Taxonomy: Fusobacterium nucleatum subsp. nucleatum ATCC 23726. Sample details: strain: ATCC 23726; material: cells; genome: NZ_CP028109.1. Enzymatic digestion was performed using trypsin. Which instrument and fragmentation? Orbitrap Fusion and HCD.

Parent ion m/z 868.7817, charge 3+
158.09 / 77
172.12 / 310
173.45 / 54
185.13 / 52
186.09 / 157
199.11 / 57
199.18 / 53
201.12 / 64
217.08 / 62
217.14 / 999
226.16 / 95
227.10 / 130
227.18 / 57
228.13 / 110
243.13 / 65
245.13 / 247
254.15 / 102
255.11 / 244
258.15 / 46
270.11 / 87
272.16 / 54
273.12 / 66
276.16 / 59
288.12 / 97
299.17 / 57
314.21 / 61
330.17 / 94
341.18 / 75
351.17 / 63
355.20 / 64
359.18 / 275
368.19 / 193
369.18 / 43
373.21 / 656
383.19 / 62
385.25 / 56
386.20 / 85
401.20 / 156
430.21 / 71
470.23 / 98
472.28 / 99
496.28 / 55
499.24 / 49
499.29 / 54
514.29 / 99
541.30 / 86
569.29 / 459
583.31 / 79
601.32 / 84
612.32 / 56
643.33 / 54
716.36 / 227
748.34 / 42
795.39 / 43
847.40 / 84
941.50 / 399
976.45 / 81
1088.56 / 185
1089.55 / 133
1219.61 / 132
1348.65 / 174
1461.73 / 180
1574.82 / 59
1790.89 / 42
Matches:
1. MINASLIASEIIEMFPKDEVPEK, 0.99
Mods: none | Molecular formula: C116H190N26O37S2 | Theoretical neutral mass: 2603.3227 Da | Matched intensity: 80% | Bond coverage: 14 of 22 | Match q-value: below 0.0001 | Protein: Peptidase T (pepT, P58794) | Position in protein: 237-259 | Precursor neutral mass: 2603.323 Da | Order taken from the database: M1-I2, S5-A8, S9-E10, P16-D18, E22-K23
Fragment annotation: 158.09 = internal NA-CO, 185.13 = internal IA, 186.09 = internal NA, 199.11 = internal PE-CO, 199.18 = internal LI-CO, 201.12 = internal SL, 217.08 = internal SE, 217.14 = a2, 226.16 = internal PK, 227.10 = internal PE, 227.18 = internal LI, 228.13 = internal IN, 243.13 = internal EI, 245.13 = b2, 254.15 = internal ASL-H2O, 255.11 = internal NAS-H2O, 258.15 = y2-H2O, 270.11 = internal ASE-H2O, 272.16 = internal ASL, 273.12 = internal NAS, 276.16 = y2, 288.12 = internal ASE, 299.17 = internal INA, 314.21 = internal SLI, 330.17 = internal SEI, 341.18 = internal PKD, 355.20 = y3-H2O, 359.18 = b3, 373.21 = y3, 385.25 = internal ASLI, 386.20 = internal INAS, 401.20 = internal IASE, 430.21 = b4, 470.23 = internal PKDE, 472.28 = y4, 499.24 = b5-H2O, 569.29 = internal PKDEV, 583.31 = y5-H2O, 601.32 = y5, 612.32 = b6-H2O, 941.50 = y8, 1088.56 = y9, 1219.61 = y10, 1348.65 = y11, 1461.73 = y12, 1574.82 = y13, 1790.89 = y15